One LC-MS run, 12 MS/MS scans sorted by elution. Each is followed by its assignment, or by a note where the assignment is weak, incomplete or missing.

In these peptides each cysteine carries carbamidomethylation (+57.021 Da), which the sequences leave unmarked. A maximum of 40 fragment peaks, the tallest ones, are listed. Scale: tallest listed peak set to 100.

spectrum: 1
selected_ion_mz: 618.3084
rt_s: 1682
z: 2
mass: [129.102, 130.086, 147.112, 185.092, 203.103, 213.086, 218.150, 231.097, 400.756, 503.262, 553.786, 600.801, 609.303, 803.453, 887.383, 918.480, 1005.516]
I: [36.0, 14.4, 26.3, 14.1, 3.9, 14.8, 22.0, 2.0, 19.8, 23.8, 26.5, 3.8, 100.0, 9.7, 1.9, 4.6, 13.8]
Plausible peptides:
#1 ETSDSQKELAK, 0.98
Precursor mass error: -1.5 ppm | Neutral mass: 1234.602 Da | Residues the ladder does not order: S5-L9
Ion assignments:
129.102 → y1-H2O
130.086 → y1-NH3
147.112 → y1
203.103 → a2
213.086 → b2-H2O
218.150 → y2
231.097 → b2
503.262 → y9 2+
553.786 → y10 2+
609.303 → prec-H2O 2+
803.453 → y7
887.383 → b8-H2O
918.480 → y8
1005.516 → y9

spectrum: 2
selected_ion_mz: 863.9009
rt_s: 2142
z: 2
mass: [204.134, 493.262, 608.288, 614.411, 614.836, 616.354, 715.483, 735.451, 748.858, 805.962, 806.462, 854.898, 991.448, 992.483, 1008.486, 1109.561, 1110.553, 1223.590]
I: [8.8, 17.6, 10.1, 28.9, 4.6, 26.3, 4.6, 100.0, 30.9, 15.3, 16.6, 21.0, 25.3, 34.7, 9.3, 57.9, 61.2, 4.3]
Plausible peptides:
#1 TESGESKDATIDTSTGK, 0.90
Precursor mass error: -1.9 ppm | Neutral mass: 1725.787 Da | Residues the ladder does not order: T1-E2, S3-K7, D8-I11, T13-T15, G16-K17
Ion assignments:
204.134 → y2
493.262 → y5
608.288 → y6
748.858 → y15 2+
854.898 → prec-H2O 2+
991.448 → y10-NH3
1008.486 → y10

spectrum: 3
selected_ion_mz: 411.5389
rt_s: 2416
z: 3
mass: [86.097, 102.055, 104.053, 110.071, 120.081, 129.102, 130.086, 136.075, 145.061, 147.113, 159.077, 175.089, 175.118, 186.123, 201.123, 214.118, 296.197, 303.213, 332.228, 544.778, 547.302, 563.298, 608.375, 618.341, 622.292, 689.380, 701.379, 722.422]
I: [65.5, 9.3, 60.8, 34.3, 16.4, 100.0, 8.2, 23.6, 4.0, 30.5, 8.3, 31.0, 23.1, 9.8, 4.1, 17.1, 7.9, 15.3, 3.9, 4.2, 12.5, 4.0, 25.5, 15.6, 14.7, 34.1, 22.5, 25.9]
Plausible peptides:
#1 GSDGSKPWDKR, 0.75
Neutral mass: 1231.595 Da
Ion assignments:
145.061 → b2
175.118 → y1
303.213 → y2
544.778 → y9 2+
701.379 → y5

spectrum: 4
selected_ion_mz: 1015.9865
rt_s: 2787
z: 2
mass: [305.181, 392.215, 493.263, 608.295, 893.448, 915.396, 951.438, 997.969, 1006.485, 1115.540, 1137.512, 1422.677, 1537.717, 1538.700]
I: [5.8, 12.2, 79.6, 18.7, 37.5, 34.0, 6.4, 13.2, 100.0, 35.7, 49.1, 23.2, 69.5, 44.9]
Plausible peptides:
#1 FRTESGESKDATIDTSTGK picked at isotope +1, 0.90
Neutral mass: 2029.958 Da (M+1 peak) | Residues the ladder does not order: F1-D10, A11-I13, T17-K19
Ion assignments:
305.181 → y3
392.215 → y4
493.263 → y5
608.295 → y6
893.448 → y9
1006.485 → prec-H2O 2+
1137.512 → b10
1422.677 → b13
1537.717 → b14

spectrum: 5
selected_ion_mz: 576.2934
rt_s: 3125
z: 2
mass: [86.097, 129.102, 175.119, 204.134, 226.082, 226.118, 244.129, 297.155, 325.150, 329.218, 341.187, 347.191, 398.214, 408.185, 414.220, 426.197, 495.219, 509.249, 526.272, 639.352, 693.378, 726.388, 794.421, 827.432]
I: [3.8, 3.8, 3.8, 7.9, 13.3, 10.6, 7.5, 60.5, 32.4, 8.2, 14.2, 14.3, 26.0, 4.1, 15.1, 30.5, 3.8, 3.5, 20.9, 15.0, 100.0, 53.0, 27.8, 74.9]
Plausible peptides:
#1 (+42.01)-PANTSSTLYR, 0.35
Neutral mass: 1150.572 Da
Ion assignments:
86.097 → Imm-L/I
175.119 → y1
297.155 → a3
325.150 → b3
408.185 → b4-H2O
414.220 → y7 2+
426.197 → b4
495.219 → b5-H2O
639.352 → y5
726.388 → y6
827.432 → y7

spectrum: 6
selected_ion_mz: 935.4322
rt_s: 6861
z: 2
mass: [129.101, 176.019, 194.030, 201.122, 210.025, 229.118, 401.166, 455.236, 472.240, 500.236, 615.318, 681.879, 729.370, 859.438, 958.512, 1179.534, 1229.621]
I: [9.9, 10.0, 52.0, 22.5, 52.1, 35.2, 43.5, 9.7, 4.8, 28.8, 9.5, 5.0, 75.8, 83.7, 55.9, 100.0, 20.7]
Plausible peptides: not identified
Neutral mass: 1868.850 Da

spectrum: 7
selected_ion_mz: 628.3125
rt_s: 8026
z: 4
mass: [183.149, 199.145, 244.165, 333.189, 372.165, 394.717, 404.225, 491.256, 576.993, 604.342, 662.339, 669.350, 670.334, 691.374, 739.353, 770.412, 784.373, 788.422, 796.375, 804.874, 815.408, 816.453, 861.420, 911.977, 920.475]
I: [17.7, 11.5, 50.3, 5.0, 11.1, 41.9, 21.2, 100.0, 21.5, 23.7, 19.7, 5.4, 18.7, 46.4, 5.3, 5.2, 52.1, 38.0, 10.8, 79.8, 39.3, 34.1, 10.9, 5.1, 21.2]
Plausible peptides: no reliable match
Neutral mass: 2509.221 Da

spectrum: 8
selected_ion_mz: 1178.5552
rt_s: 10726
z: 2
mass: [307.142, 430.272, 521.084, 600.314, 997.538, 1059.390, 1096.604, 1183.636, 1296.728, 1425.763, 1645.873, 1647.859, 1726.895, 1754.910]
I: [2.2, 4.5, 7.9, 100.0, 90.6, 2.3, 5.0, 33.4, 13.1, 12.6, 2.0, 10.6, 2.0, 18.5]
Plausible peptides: none found
Neutral mass: 2355.096 Da

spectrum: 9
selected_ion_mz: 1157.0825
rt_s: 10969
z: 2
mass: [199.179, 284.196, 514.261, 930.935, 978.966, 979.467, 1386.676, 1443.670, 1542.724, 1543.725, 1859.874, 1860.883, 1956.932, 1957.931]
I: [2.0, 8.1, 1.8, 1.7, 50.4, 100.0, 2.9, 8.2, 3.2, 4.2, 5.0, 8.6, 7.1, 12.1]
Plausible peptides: no confident match
Neutral mass: 2312.150 Da

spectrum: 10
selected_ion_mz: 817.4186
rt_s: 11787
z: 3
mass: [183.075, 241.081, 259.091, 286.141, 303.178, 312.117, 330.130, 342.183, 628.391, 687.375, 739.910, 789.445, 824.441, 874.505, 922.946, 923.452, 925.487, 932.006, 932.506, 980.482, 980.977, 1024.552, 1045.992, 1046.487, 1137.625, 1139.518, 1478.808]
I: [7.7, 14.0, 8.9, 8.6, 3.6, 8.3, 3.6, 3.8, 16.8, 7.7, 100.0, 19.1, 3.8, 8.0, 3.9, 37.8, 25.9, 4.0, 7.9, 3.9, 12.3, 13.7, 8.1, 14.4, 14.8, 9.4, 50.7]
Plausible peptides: unassigned
Neutral mass: 2449.234 Da

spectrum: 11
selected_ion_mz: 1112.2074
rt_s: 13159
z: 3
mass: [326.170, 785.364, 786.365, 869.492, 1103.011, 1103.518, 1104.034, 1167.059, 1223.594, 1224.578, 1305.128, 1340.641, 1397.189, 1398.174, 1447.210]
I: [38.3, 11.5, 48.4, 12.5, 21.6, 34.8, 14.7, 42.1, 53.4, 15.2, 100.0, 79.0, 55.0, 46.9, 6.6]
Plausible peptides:
#1 DTPEVLAYLQAENAYQEACLADQAPLRER, 0.90
Precursor mass error: +2.0 ppm | Neutral mass: 3333.600 Da | Residues the ladder does not order: D1-V5, A11-D22, Q23-R29
Ion assignments:
326.170 → internal-PEV
869.492 → y7
1103.011 → y19 2+
1103.518 → y19 2+ iso1
1167.059 → y20 2+
1223.594 → y21 2+
1305.128 → y22 2+
1340.641 → y23 2+
1397.189 → y24 2+

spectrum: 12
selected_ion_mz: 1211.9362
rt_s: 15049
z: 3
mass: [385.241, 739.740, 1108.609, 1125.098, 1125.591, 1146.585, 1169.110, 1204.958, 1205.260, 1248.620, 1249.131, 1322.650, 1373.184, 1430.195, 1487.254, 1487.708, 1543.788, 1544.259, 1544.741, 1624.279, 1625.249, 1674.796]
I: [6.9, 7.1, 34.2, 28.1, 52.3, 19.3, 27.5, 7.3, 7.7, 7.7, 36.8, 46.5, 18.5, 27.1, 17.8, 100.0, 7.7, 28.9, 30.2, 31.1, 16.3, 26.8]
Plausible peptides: no reliable match
Neutral mass: 3632.787 Da

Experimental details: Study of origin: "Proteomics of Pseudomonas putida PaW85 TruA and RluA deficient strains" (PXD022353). Species of origin: Pseudomonas putida KT2440. Protease: trypsin. The mass spectrometer used for acquisition was LTQ Orbitrap XL.